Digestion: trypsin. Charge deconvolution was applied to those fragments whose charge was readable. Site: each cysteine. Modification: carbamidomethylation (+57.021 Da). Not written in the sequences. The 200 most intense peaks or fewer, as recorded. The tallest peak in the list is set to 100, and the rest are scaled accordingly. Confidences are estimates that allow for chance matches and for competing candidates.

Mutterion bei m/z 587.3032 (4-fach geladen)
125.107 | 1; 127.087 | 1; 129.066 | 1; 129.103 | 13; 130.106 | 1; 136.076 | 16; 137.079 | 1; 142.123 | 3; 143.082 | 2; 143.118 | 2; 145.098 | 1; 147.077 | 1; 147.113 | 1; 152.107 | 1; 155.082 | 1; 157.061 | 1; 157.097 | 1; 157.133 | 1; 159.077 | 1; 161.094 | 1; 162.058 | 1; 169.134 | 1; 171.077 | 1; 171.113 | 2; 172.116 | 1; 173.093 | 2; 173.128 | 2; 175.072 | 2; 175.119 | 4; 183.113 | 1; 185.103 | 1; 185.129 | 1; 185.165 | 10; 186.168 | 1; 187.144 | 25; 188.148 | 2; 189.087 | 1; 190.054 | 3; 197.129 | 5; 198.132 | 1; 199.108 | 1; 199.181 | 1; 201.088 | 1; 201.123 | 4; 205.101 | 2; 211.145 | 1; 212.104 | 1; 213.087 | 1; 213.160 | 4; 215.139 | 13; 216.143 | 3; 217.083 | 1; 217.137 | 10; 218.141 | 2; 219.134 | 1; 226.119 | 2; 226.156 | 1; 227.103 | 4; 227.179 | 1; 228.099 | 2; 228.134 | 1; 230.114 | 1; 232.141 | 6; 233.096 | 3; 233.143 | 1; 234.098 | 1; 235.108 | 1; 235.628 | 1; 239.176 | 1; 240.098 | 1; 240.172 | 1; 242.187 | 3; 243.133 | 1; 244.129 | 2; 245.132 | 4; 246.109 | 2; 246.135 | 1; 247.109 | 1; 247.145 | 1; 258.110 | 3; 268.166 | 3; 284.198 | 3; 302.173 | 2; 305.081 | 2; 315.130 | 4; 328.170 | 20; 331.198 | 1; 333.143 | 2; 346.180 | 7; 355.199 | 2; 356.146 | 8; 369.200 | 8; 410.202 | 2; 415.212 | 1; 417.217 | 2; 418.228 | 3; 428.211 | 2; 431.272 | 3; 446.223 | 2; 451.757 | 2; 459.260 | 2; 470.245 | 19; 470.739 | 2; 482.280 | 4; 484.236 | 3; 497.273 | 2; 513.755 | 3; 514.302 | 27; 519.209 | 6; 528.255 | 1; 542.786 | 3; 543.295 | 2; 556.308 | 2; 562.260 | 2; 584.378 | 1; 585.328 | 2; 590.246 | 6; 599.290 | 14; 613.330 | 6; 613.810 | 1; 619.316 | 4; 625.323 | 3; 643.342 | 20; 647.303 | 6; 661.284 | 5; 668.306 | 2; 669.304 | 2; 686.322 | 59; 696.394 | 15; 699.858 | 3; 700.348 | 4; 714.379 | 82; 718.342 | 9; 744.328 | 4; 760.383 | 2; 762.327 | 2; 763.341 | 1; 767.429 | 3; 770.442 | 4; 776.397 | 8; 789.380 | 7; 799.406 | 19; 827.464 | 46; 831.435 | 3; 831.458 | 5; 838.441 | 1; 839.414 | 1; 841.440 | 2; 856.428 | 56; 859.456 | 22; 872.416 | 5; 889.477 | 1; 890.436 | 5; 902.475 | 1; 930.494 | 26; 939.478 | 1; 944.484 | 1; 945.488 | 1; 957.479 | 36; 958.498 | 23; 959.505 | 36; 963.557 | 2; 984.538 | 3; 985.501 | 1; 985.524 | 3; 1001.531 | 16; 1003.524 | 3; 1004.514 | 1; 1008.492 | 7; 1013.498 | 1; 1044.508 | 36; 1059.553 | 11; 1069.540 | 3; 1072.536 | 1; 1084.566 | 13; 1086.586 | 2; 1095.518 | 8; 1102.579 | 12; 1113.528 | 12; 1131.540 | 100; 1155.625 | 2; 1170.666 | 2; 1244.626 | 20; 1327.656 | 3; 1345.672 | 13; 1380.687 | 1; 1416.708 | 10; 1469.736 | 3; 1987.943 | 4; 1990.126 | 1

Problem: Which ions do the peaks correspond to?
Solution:
175.12 y1 +R
232.14 y2 +G
369.20 y3 +H
185.10 y3(2+)
470.25 y4 +T
235.63 y4(2+)
599.29 y5 +E
686.32 y6 +S
799.41 y7 +L
856.43 y8 +G
957.48 y9 +T
1044.51 y10 +S
1131.54 y11 +S
1244.63 y12 +I
1345.67 y13 +T
1416.71 y14 +A
890.44 y17(2+) +EYA
213.16 b2 +VL
696.39 b6
859.46 b7 +Y
930.49 b8 +A
1001.53 b9 +A
1102.58 b10 +T
668.31 y6-18
513.76 y10-18(2+)
1113.53 y11-18
613.81 y12-18(2+)
1327.66 y13-18
699.86 y14-18(2+)
700.35 y14-17(2+)
1469.74 y15-18
1987.94 y19-18
211.15 b4-17(2+)
841.44 b7-18
1084.57 b10-18
542.79 b10-18(2+)
643.34 b12-17(2+)
185.17 a2
831.46 a7
143.08 int AA
143.12 int GL-28
145.10 int AT-28
147.08 int SS-28
155.08 int AT-18
157.06 int SS-18
159.08 int TG
161.09 int ST-28
171.08 int ST-18
171.11 int GL
173.09 int AT
173.13 int IS-28
175.07 int SS
183.11 int IS-18
187.14 int TI-28
189.09 int ST
197.13 int TI-18
199.11 int PE-28
201.12 int IS
215.14 int TI
217.08 int SE
226.12 int AAT-18
226.16 int KP
227.10 int PE
228.10 int STG-18
235.11 int YA
242.19 int LK
244.13 int AAT
246.11 int STG
302.17 int TIS
333.14 int SSTG
355.20 int KPE
356.15 int PEE
519.21 int PEEY
590.25 int PEEYA
661.28 int PEEYAA
136.08 imm. Y
137.08 imm. Y 13C
172.12 int GL 13C
186.17 a2 13C
188.15 int TI-28 13C
198.13 int TI-18 13C
216.14 int TI 13C
233.14 y2 13C

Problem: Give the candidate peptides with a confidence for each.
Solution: VLKPEEYAATISSTGLSETHGR (99%)

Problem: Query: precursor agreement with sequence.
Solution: Taking 587.3039 as the calculated m/z, the error equals -1.1 ppm.

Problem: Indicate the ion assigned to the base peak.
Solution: The ion y11 accounts for m/z 1131.540: the last 11 residues (SSTGLSETHGR), charge 1+.